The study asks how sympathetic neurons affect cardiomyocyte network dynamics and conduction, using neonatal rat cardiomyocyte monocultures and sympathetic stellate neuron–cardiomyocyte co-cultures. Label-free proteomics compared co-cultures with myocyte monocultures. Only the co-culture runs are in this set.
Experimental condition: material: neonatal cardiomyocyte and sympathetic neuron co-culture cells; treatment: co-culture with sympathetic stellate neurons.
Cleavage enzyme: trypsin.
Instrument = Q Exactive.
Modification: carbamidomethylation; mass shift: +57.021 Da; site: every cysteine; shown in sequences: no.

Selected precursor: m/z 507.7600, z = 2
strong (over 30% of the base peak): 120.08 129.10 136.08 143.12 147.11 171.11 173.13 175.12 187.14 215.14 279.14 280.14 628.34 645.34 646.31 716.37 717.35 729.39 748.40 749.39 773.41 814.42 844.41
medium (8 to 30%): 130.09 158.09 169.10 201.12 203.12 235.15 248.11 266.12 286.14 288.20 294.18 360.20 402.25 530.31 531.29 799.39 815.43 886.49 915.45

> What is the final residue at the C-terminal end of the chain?
That is arginine (R).

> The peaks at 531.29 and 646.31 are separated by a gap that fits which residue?
The step is 115.02; aspartate (D) has residue mass 115.03 and matches it.

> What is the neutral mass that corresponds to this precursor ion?
1013.505 Da, found by subtracting 1.00728 from the m/z and multiplying the difference by 2.

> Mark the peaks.
175.12 (y1+ +R) | 402.25 (y3+ +VQ) | 531.29 (y4+ +E) | 646.31 (y5+ +D) | 717.35 (y6+ +A) | 201.12 (b2+ +SL) | 158.09 (y1-NH3+) | 173.13 (a2+)

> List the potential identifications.
SLPADEVQR [90%]